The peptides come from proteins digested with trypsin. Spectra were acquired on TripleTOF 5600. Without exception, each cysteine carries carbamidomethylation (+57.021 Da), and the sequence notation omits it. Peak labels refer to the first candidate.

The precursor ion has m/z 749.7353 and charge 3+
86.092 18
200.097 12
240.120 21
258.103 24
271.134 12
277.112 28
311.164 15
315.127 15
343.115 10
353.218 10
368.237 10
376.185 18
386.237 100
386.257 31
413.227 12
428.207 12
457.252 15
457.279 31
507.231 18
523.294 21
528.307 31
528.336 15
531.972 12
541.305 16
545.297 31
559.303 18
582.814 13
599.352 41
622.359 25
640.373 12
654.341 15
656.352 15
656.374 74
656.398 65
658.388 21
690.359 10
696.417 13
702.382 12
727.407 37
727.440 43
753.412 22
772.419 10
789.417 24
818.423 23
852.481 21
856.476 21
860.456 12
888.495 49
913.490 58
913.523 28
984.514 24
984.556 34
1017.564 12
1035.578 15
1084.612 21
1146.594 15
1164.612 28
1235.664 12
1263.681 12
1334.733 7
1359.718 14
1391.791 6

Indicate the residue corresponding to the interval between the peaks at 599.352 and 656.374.
Observed difference: 57.022. Matching residue: glycine (G). Residue mass: 57.021.

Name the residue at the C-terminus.
That is lysine (K).

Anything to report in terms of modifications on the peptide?
No modifications to list.

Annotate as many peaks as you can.
mz,ion
386.237,y4
457.279,y5
528.307,y6
599.352,y7
656.374,y8
727.407,y9
913.490,y11
984.514,y12
545.297,b6
658.388,b7
789.417,b8
888.495,b9
1164.612,b11
1263.681,b12
640.373,b7-H2O
1146.594,b11-H2O
376.185,internal VFE
507.231,internal MVFE

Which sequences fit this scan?
VSTGSLIMVFEVAGEAGAAAPAAK
Confidence: very strong
Runners-up: n/a

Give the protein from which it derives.
Dihydrolipoyllysine-residue acetyltransferase component of pyruvate dehydrogenase complex (aceF, P06959), residues 168 to 191.

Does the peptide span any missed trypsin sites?
It has none.

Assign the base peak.
The signal at m/z 386.237 corresponds to y4, namely the last 4 residues (PAAK), charge 1+.